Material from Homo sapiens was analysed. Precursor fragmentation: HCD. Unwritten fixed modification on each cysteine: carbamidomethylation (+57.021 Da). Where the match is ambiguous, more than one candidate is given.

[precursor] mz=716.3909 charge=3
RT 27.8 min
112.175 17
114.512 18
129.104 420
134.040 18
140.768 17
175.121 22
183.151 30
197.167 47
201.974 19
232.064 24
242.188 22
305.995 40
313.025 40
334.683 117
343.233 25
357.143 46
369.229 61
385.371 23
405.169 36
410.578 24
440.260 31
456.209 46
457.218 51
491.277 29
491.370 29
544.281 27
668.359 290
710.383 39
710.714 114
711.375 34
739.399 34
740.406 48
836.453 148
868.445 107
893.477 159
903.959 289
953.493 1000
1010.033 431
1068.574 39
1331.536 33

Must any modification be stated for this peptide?
Nope.

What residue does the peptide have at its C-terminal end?
R, arginine.

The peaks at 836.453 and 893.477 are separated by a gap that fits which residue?
The residue mass of glycine (G) is 57.021, which matches the gap of 57.024.

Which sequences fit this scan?
KIVAERPGTNSTGPAPMAPPR
Reliability: near certain

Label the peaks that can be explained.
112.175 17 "?"
114.512 18 "?"
129.104 420 "?"
134.040 18 "?"
140.768 17 "?"
175.121 22 "y1"
183.151 30 "?"
197.167 47 "?"
201.974 19 "?"
232.064 24 "?"
242.188 22 "b2"
305.995 40 "?"
313.025 40 "?"
334.683 117 "y6^2"
343.233 25 "?"
357.143 46 "?"
369.229 61 "y3"
385.371 23 "?"
405.169 36 "?"
410.578 24 "?"
440.260 31 "y4"
456.209 46 "?"
457.218 51 "?"
491.277 29 "?"
491.370 29 "?"
544.281 27 "?"
668.359 290 "y6"
710.383 39 "precursor-18^3"
710.714 114 "precursor-17^3"
711.375 34 "?"
739.399 34 "y7"
740.406 48 "b15^2"
836.453 148 "y8"
868.445 107 "y17^2"
893.477 159 "y9"
903.959 289 "y18^2"
953.493 1000 "y19^2"
1010.033 431 "y20^2"
1068.574 39 "?"
1331.536 33 "?"

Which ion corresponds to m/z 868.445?
You are looking at y17^2 at m/z 868.445, which corresponds to the last 17 residues (ERPGTNSTGPAPMAPPR), charge 2+.